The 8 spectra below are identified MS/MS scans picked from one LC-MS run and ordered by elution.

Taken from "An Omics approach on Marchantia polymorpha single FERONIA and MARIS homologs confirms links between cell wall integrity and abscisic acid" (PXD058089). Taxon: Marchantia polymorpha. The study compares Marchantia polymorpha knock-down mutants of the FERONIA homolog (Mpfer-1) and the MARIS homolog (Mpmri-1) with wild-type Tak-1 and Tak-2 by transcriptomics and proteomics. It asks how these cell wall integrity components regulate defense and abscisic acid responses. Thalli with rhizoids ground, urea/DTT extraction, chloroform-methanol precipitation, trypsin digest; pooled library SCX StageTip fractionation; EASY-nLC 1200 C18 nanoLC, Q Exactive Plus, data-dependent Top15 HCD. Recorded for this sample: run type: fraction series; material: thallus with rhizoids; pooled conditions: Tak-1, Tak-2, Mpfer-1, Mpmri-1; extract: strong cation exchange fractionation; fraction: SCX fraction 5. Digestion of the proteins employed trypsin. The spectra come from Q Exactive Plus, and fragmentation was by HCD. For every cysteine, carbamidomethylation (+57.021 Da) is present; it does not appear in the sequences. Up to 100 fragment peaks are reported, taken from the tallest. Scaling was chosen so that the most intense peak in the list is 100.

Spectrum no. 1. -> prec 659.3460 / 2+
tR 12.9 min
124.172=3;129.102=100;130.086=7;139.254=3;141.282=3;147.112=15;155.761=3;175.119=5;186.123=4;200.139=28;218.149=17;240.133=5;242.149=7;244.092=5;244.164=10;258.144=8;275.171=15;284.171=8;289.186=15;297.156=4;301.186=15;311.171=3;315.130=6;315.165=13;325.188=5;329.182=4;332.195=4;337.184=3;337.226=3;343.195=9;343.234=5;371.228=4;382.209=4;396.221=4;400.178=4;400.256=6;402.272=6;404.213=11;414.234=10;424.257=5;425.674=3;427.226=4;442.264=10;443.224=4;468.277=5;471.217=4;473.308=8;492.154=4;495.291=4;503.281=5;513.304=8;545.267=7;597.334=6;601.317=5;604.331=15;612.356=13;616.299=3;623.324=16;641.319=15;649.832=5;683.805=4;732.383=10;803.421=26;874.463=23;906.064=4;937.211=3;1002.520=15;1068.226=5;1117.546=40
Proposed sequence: AKDQAAQTVEGAK via the M+1 peak (prob. 0.99)
Modifications: none
Formula: C54H93N17O21
Theoretical neutral mass: 1315.6732 Da
Backbone bonds with an ion: 12 of 12
Order taken from the database: none
Fragment annotation: 129.102 y1-H2O, 130.086 y1-NH3, 147.112 y1, 200.139 b2, 218.149 y2, 244.092 int DQ, 258.144 y3-NH3, 275.171 y3, 297.156 b3-H2O, 311.171 int QTV-H2O, 315.130 int DQA, 315.165 b3, 329.182 int QTV, 404.213 y4, 443.224 b4, 503.281 y5, 604.331 y6, 623.324 y12^2+, 649.832 precursor-H2O^2+, 732.383 y7, 803.421 y8, 874.463 y9, 1002.520 y10, 1117.546 y11

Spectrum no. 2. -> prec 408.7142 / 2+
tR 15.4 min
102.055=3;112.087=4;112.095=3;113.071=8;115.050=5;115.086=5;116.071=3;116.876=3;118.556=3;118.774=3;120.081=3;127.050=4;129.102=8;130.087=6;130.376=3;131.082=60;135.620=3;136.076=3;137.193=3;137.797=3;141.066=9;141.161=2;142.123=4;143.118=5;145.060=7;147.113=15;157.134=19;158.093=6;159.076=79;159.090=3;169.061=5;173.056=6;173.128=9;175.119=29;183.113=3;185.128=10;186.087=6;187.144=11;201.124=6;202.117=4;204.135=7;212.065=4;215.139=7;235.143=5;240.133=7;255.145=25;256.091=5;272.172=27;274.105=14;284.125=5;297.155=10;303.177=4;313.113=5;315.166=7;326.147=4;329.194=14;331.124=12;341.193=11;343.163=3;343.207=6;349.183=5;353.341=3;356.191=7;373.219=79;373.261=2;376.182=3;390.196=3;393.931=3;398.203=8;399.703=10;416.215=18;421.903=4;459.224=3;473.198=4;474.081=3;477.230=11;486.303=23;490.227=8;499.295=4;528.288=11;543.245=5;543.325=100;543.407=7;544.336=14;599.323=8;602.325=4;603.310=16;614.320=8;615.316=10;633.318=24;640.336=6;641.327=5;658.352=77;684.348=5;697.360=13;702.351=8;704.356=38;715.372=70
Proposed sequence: TGN[Deamidated]GITPR (prob. 0.99)
Modifications: deamidation on N3
Formula: C33H57N11O13
Theoretical neutral mass: 815.4137 Da
Mass error: +0.1 ppm
Backbone bonds with an ion: 7 of 7
Order taken from the database: none
Fragment annotation: 112.087 imm R-NH3, 131.082 a2, 141.066 b2-H2O, 145.060 int GN[Deamidated]-CO, 158.093 y1-NH3, 159.076 b2, 173.056 int GN[Deamidated], 175.119 y1, 187.144 int IT-CO, 215.139 int IT, 235.143 y4-NH3^2+, 255.145 y2-NH3, 256.091 b3-H2O, 272.172 y2, 274.105 b3, 313.113 b4-H2O, 331.124 b4, 343.163 int GN[Deamidated]GI, 349.183 y7-H2O^2+, 356.191 y3-NH3, 373.219 y3, 486.303 y4, 543.325 y5, 640.336 y6-H2O, 641.327 y6-NH3, 658.352 y6, 697.360 y7-H2O, 715.372 y7

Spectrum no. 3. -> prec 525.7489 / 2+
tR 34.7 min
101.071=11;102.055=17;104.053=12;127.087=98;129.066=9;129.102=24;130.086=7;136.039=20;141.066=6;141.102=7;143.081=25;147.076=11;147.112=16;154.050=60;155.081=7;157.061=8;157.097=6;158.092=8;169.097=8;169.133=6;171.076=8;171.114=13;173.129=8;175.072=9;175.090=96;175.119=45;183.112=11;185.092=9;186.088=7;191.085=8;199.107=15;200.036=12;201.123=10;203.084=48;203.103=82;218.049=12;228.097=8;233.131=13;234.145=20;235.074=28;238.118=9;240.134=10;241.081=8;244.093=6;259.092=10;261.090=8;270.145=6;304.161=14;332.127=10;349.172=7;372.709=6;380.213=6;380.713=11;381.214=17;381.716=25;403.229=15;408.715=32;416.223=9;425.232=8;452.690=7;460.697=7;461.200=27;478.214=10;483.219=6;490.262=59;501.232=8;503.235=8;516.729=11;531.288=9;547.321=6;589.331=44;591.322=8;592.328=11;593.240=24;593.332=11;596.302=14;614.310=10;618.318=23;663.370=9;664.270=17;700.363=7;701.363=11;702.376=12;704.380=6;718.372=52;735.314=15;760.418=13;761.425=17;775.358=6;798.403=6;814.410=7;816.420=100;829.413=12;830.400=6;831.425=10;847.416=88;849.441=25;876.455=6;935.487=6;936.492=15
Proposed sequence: AMEEVSVER via the M+1 peak (prob. 0.90)
Modifications: none
Formula: C42H72N12O17S
Theoretical neutral mass: 1048.4859 Da
Backbone bonds with an ion: 7 of 8
Order taken from the database: A1-M2
Fragment annotation: 102.055 imm E, 104.053 imm M, 158.092 y1-NH3, 175.090 a2, 175.119 y1, 203.084 b2, 304.161 y2, 332.127 b3, 403.229 y3, 490.262 y4, 589.331 y5, 700.363 y6-H2O, 701.363 y6-H2O iso1, 718.372 y6, 847.416 y7

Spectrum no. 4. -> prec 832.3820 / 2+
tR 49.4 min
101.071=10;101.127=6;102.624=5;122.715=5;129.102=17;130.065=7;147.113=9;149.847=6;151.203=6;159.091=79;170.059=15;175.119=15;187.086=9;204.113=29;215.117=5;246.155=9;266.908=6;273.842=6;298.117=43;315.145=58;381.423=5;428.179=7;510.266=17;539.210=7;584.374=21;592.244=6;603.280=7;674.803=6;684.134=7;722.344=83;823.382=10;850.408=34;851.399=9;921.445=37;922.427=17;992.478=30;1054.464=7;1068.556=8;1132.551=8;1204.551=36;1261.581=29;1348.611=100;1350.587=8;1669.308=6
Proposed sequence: WQSGPDAAQPDTYAR via the M+1 peak (prob. 0.99)
Modifications: none
Formula: C72H103N21O25
Theoretical neutral mass: 1661.7434 Da
Backbone bonds with an ion: 10 of 14
Order taken from the database: W1-Q2, P5-D6, P10-D11, T12-Y13
Fragment annotation: 101.071 imm Q, 159.091 imm W, 175.119 y1, 246.155 y2, 298.117 b2-NH3, 315.145 b2, 510.266 y4, 674.803 y13^2+, 722.344 y6, 850.408 y7, 921.445 y8, 992.478 y9, 1204.551 y11, 1261.581 y12, 1348.611 y13

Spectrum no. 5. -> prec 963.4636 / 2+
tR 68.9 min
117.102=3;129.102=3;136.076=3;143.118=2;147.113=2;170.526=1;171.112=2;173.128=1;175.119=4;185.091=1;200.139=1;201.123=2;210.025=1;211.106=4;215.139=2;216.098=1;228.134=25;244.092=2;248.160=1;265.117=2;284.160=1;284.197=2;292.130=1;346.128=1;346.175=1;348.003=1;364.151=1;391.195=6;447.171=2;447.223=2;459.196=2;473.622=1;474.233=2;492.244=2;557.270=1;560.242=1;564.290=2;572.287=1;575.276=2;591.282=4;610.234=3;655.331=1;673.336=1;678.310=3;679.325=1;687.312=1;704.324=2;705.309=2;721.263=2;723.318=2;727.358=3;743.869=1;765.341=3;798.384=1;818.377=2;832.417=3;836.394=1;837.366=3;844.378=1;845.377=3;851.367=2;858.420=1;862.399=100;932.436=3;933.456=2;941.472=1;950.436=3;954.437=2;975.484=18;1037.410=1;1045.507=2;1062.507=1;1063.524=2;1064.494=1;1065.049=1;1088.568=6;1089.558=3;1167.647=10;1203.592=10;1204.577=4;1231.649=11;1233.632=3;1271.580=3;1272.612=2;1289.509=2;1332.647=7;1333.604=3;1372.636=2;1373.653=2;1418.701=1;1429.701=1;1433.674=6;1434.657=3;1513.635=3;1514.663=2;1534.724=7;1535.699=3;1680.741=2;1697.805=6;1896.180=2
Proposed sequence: VQYTTEDLLPSSGSANSR via the M+1 peak (prob. 0.99)
Modifications: none
Formula: C80H129N23O32
Theoretical neutral mass: 1923.9174 Da
Backbone bonds with an ion: 13 of 17
Order taken from the database: V1-Q2, G13-S14, A15-S17
Fragment annotation: 136.076 imm Y, 175.119 y1, 185.091 int PS, 200.139 a2, 211.106 b2-NH3, 216.098 int GSA, 228.134 b2, 265.117 int YT, 292.130 int QY, 391.195 b3, 447.171 int TTED, 447.223 y4, 474.233 b4-H2O, 492.244 b4, 575.276 b5-H2O, 591.282 y6, 678.310 y7, 704.324 b6-H2O, 705.309 b6-NH3, 765.341 y8, 837.366 b7, 844.378 y9-H2O, 845.377 y9-NH3, 862.399 y9, 932.436 b8-H2O, 950.436 b8, 954.437 precursor-NH3^2+, 975.484 y10, 1045.507 b9-H2O, 1063.524 b9, 1088.568 y11, 1203.592 y12, 1332.647 y13, 1373.653 b13-H2O, 1433.674 y14, 1534.724 y15, 1680.741 y16-NH3, 1697.805 y16

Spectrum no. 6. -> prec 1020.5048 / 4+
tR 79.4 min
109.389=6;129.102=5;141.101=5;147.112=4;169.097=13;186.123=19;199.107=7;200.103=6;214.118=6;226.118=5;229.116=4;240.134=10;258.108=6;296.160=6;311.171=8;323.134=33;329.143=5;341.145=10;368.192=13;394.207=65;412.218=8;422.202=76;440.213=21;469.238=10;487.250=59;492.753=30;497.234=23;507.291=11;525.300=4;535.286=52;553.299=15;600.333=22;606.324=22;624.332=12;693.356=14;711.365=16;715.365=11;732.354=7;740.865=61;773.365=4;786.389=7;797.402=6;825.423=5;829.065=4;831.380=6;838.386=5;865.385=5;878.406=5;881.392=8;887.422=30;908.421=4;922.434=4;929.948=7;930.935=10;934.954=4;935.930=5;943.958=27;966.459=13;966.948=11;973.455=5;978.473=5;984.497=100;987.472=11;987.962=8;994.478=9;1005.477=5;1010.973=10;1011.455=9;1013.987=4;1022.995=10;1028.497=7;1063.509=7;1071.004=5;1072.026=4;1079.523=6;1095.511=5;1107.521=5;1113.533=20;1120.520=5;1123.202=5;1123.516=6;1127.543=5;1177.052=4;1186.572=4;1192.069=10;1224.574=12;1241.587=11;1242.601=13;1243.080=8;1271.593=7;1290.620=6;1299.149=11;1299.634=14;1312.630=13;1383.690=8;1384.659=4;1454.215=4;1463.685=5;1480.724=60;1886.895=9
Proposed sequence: EPNVIASPPTPAEQHDEKDTVDILPAAQEPTADLPQDK via the M+2 peak (prob. 0.85)
Modifications: none
Formula: C176H278N46O65
Theoretical neutral mass: 4075.9862 Da
Backbone bonds with an ion: 18 of 37
Order taken from the database: E1-N3, P8-D19, T20-I23, P30-T31, P35-D37
Fragment annotation: 129.102 y1-H2O, 141.101 int PA-CO, 147.112 y1, 169.097 int PA, 186.123 int NV-CO, 199.107 a2, 200.103 int AQ, 214.118 int NV, 226.118 int PQ, 229.116 int DI, 240.134 int PAA, 258.108 int EQ, 296.160 int PPT, 311.171 int PNV, 323.134 b3-H2O, 329.143 int AEQ, 341.145 b3, 368.192 int PAAQ, 412.218 a4, 422.202 b4-H2O, 440.213 b4, 469.238 y4-H2O, 487.250 y4, 492.753 y9^2+, 497.234 int PAAQE, 525.300 a5, 535.286 b5-H2O, 553.299 b5, 600.333 y5, 606.324 b6-H2O, 624.332 b6, 693.356 b7-H2O, 711.365 b7, 715.365 y6, 732.354 y14-NH3^2+, 740.865 y14^2+, 786.389 y7, 797.402 y15^2+, 984.497 y9, 1028.497 b19^2+, 1095.511 y10-H2O, 1113.533 y10, 1177.052 b22-H2O^2+, 1224.574 y11-NH3, 1241.587 y11, 1242.601 b23^2+, 1290.620 b24-NH3^2+, 1299.149 b24^2+, 1312.630 y12, 1383.690 y13, 1463.685 y14-NH3, 1480.724 y14

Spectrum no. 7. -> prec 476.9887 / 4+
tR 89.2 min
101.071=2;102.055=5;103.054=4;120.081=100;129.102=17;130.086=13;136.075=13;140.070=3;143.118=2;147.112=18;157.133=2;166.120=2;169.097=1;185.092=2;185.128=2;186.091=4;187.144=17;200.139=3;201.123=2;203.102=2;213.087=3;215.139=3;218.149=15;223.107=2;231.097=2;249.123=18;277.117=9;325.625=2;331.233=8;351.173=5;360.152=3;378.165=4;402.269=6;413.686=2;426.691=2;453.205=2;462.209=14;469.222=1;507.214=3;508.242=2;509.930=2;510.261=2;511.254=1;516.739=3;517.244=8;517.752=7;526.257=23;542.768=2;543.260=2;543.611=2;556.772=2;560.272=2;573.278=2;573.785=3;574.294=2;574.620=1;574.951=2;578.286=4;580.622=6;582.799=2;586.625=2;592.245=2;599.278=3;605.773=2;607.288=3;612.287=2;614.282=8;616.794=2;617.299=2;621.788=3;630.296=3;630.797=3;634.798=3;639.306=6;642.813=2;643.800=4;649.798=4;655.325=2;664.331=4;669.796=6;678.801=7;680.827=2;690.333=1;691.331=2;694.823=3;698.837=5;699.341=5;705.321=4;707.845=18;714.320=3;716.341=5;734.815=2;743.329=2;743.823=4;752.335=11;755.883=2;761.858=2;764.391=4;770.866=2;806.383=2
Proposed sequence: FETLSYLPALSQDALAK with a calcium ion in place of two protons (+37.947 Da); the site is not settled (prob. 0.90)
Fragment annotation: 101.071 imm Q, 102.055 imm E, 120.081 imm F, 129.102 y1-H2O, 130.086 y1-NH3, 136.075 imm Y, 147.112 y1, 157.133 int AL-CO, 166.120 y3^2+, 169.097 int PA, 185.128 int AL, 187.144 int TL-CO, 200.139 y2-H2O, 201.123 y2-NH3, 203.102 int ET-CO, 213.087 int ET-H2O, 215.139 int TL, 218.149 y2, 231.097 int ET, 249.123 a2, 277.117 b2, 331.233 y3, 360.152 b3-H2O, 378.165 b3, 402.269 y4, 469.222 y9-NH3^2+, 526.257 y10^2+, 560.272 b5-H2O, 578.286 b5, 582.799 y11^2+, 655.325 y12-H2O^2+, 664.331 y12^2+, 698.837 y13-H2O^2+, 699.341 y13-H2O^2+ iso1, 707.845 y13^2+, 764.391 y14^2+

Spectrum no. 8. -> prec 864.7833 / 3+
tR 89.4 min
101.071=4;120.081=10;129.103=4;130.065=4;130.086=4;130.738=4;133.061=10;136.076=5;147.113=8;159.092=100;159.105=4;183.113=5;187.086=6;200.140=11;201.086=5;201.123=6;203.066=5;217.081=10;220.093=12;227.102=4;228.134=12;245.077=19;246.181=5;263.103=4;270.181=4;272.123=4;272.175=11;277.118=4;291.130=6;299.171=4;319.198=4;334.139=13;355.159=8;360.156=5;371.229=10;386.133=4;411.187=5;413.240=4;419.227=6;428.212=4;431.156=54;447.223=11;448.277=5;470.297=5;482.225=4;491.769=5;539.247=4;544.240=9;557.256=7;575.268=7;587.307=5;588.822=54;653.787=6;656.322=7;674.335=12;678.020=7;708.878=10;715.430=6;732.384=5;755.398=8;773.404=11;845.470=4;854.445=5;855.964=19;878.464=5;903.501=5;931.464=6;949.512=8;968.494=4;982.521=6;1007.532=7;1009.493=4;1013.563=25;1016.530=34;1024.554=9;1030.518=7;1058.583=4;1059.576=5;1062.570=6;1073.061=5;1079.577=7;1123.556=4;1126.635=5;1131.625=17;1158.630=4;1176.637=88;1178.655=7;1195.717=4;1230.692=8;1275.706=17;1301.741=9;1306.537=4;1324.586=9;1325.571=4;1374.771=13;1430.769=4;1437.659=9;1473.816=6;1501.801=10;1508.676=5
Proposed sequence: DEWISDTVTAVVVPPHIDSANVVK via the M+1 peak (prob. 0.99)
Modifications: none
Formula: C116H183N29O38
Theoretical neutral mass: 2590.3279 Da
Backbone bonds with an ion: 12 of 23
Order taken from the database: D1-E2, S5-V11, D18-V22
Fragment annotation: 129.103 y1-H2O, 130.086 y1-NH3, 147.113 y1, 159.092 imm W, 183.113 int IS-H2O, 201.123 int IS, 203.066 int SD, 217.081 a2, 245.077 b2, 246.181 y2, 270.181 int AVV, 371.229 int VTAV, 431.156 b3, 491.769 y9^2+, 544.240 b4, 588.822 y11^2+, 732.384 y7, 845.470 y8, 982.521 y9, 1024.554 y20^2+, 1079.577 y10, 1158.630 y11-H2O, 1176.637 y11, 1275.706 y12, 1374.771 y13